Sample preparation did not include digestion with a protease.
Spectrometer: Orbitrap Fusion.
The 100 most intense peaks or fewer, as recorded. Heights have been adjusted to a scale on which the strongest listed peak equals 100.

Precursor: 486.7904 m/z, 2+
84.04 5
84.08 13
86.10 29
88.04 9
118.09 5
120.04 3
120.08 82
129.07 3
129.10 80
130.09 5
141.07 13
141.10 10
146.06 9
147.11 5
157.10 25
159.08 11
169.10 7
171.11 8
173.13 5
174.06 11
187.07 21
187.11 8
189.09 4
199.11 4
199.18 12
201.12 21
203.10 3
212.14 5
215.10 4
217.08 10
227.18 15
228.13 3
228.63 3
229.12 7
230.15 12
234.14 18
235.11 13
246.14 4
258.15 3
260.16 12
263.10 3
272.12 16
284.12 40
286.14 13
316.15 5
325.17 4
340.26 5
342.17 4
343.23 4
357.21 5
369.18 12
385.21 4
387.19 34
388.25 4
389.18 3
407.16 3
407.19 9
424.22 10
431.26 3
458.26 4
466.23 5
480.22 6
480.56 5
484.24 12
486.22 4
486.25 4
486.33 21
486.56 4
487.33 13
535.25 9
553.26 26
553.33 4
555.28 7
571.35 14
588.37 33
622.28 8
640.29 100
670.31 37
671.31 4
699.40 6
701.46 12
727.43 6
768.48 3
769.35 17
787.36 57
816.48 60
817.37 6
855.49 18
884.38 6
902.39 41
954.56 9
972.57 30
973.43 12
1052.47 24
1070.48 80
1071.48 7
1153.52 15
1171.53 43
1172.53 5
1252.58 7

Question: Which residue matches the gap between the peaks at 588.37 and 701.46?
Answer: Here the gap is 113.09, a match for leucine or isoleucine (L/I) with its residue mass of 113.08.

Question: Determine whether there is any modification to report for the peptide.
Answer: No.

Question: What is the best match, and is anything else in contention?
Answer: GVDITKIQV [secure]

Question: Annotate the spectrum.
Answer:
  84.04 Q-NH3 immonium
  84.08 K-NH3 immonium
  86.10 L/I immonium
  88.04 D immonium
  118.09 y(1)
  129.10 a(2)
  157.10 b(2)
  228.13 y(2)-H2O
  229.12 y(2)-NH3
  246.14 y(2)
  272.12 b(3)
  343.23 internal-ITK
  357.21 a(4)
  385.21 b(4)
  458.26 internal-DITK
  571.35 y(5)-NH3
  588.37 y(5)
  701.46 y(6)
  727.43 b(7)
  816.48 y(7)
  855.49 b(8)
  972.57 precursor

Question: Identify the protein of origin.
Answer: Zinc finger CCCH domain-containing protein 11A (ZC3H11A, O75152), residues 548 to 556 (other genes whose proteins hold it: 2).

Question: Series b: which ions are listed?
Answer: b2, b3, b4, b7 and b8.

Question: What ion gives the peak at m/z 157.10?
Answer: Assignment for m/z 157.10: b(2), i.e. the first 2 residues (GV), charge 1+.

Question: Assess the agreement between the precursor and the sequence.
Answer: The calculated m/z is 486.7898, so the error is +1.1 ppm.